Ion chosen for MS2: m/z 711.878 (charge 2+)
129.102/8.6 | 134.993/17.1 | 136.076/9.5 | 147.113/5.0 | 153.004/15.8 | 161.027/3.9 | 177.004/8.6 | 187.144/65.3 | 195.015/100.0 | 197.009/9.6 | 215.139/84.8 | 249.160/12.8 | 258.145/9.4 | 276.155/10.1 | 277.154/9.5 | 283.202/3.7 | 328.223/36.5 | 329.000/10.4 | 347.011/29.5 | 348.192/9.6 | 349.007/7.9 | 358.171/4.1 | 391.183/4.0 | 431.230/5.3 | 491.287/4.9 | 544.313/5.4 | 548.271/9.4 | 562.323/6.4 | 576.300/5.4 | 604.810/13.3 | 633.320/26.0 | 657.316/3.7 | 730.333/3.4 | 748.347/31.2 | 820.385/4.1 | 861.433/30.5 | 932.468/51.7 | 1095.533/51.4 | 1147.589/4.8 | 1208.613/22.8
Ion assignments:
- 147.113: y1
- 276.155: y2
- 391.183: y3
- 576.300: y5
- 633.320: y6
- 748.347: y7
- 861.433: y8
- 932.468: y9
- 1095.533: y10
- 548.271: y10^2
- 1208.613: y11
- 604.810: y11^2
- 215.139: b2
- 328.223: b3
- 491.287: b4
- 562.323: b5
- 1147.589: b11
- 129.102: y1-H2O
- 258.145: y2-H2O
- 730.333: y7-H2O
- 544.313: b5-H2O
- 187.144: a2
- 249.160: int LY-CO
- 277.154: int LY
- 348.192: int LYA
- 358.171: int N[Deamidated]GGK
- 136.076: immonium Y
Best candidate: TLLYAIN[Deamidated]GGKDEK
Match probability: 99%
PTMs: deamidation on N7
Chemical formula: C63H103N15O22
Explained intensity: 71%
Bonds covered: 10 of 12
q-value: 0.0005
Protein: Formate acetyltransferase (pflB, Q99WZ7)
Residues: 436-448
Precursor neutral mass: 1421.741 Da
Residues the ladder does not order: T1-L2, G9-K10

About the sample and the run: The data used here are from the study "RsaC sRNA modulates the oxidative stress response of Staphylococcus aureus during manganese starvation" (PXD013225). Source organism: Staphylococcus aureus. Recorded for this sample: material: cytoplasmic proteins; method: label-free nanoLC-MS/MS. Peptides were produced with trypsin as the protease.